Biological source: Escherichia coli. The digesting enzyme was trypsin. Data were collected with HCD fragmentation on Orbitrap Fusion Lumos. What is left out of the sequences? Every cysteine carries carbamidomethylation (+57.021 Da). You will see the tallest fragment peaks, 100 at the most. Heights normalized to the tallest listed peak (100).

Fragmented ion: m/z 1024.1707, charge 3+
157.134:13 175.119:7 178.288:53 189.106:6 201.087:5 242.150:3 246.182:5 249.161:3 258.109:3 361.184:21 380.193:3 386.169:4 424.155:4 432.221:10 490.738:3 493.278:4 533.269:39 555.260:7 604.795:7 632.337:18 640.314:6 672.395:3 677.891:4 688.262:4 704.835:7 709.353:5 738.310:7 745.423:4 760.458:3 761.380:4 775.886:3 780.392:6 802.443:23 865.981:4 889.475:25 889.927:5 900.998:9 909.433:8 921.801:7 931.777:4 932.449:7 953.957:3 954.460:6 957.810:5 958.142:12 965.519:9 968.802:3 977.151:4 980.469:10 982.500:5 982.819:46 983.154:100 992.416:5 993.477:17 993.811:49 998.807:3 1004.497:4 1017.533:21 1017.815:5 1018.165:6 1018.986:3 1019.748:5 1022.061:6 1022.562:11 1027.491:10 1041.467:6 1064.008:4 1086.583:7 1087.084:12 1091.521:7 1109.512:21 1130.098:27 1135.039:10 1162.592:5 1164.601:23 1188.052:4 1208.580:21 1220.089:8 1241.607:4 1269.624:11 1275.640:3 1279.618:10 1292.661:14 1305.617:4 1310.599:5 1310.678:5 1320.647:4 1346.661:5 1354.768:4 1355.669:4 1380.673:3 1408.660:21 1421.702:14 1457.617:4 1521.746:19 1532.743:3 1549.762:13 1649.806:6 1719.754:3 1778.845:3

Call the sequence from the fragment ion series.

With a charge of 3+, the precursor at m/z 1024.1707 amounts to 3069.490 Da as a neutral molecule.

y fragments, read from the C-terminus, starting with one water and one proton (19.018):
y1 175.119: +156.101 = R
y(n) 361.184: +186.065 = a gap that fits W, or A + D, or E + G (order open)
y(n) 432.221: +71.037 = A
y(n) 533.269: +101.048 = T
y(n) 632.337: +99.068 = V
y(n) 745.423: +113.086 = L/I
y(n) 802.443: +57.020 = G
y(n) 889.475: +87.032 = S
y(n) 1017.533: +128.058 = Q
y(n) 1164.601: +147.068 = F
y(n) 1292.661: +128.060 = Q
y(n) 1421.702: +129.041 = E
y(n) 1549.762: +128.060 = Q
Delta (MH+ - last y): 1520.74 = unidentified residues

b fragments, read from the N-terminus, starting with one proton (1.007):
b(n) 380.193: +379.186 = unidentified residues
b(n) 493.278: +113.085 = L/I
b(n) 709.353: +216.075 = a gap that fits D + T, or E + S (order open)
b(n) 780.392: +71.039 = A
b(n) 909.433: +129.041 = E
b(n) 980.469: +71.036 = A
b(n) 1109.512: +129.043 = E
b(n) 1208.580: +99.068 = V
b(n) 1279.618: +71.038 = A
b(n) 1408.660: +129.042 = E
b(n) 1521.746: +113.086 = L/I
b(n) 1649.806: +128.060 = Q
b(n) 1778.845: +129.039 = E

These steps get as far as <gap 379.186>L<gap 216.075>AEAEVAELQEQFQSGLVTA<gap 186.065>R, leaving the gaps open. L is written for L/I.

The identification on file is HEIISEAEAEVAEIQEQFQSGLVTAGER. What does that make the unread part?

The gap of 379.186 is HEI, calculated 379.186.
The gap of 216.075 is SE, calculated 216.075.
The gap of 186.065 is GE, calculated 186.064.
Its calculated mass is 3069.489 Da, and the precursor gives 3069.490.

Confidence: 99%
Identified fragments:
y1: 175.119
int. EA: 201.087
int. IQ: 242.150
int. QE: 258.109
y3: 361.184
b3: 380.193
int. QEQ: 386.169
y4: 432.221
b9 2+: 490.738
b4: 493.278
y5: 533.269
b10 2+: 555.260
b11 2+: 604.795
y6: 632.337
b12 2+: 640.314
b13 2+: 704.835
b6: 709.353
y7: 745.423
b14 2+: 761.380
b7: 780.392
y8: 802.443
y9: 889.475
b16 2+: 889.927
b8: 909.433
b17 2+: 953.957
b17 2+ M+1: 954.460
b9: 980.469
y10: 1017.533
parent-H2O 3+: 1018.165
b18-NH3 2+: 1018.986
b18 2+: 1027.491
b19 2+: 1091.521
b10: 1109.512
b20 2+: 1135.039
y11: 1164.601
b11: 1208.580
b22 2+: 1220.089
b23 2+: 1269.624
y12-NH3: 1275.640
b12: 1279.618
y12: 1292.661
b25-H2O 2+: 1346.661
b25 2+: 1355.669
a13: 1380.673
b13: 1408.660
y13: 1421.702
b14: 1521.746
y14-NH3: 1532.743
y14: 1549.762
b15: 1649.806
b16: 1778.845